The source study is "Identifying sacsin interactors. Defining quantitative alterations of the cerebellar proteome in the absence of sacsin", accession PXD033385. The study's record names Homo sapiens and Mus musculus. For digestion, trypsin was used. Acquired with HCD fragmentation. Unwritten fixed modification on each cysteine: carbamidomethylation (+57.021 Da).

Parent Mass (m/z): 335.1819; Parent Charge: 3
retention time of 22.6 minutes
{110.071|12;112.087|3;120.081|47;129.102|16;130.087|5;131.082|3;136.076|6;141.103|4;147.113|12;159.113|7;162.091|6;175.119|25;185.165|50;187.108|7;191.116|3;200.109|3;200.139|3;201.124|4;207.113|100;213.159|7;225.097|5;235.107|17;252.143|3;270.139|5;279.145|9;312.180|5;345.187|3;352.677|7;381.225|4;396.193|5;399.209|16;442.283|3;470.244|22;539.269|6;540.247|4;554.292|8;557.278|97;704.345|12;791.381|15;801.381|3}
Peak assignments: y1+ = 175.119, y2+ = 312.180, y3+ = 399.209, y3++ = 200.109, y4+ = 470.244, y5+ = 557.278, y5++ = 279.145, y6+ = 704.345, y6++ = 352.677, y7+ = 791.381, y7++ = 396.193, b2+ = 213.159, y5-H2O+ = 539.269, y5-NH3+ = 540.247, y5-H2O++ = 270.139, a2+ = 185.165, internal VS-CO = 159.113, internal VS = 187.108, internal SF-CO = 207.113, internal SH = 225.097, internal SF = 235.107, Imm-H = 110.071, Imm-R-NH3 = 112.087, Imm-F = 120.081
Candidates, best first:
  LVSFSASHR (confidence 99%)
Chemical formula: C44H70N14O13
Calculated mass: 1002.5247 Da
Matched intensity: 85%
Bond coverage: 7 of 8
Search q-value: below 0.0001
Source protein: 6-pyruvoyl tetrahydrobiopterin synthase (Pts, Q9R1Z7)
Species: Mus musculus
Precursor neutral mass: 1002.524 Da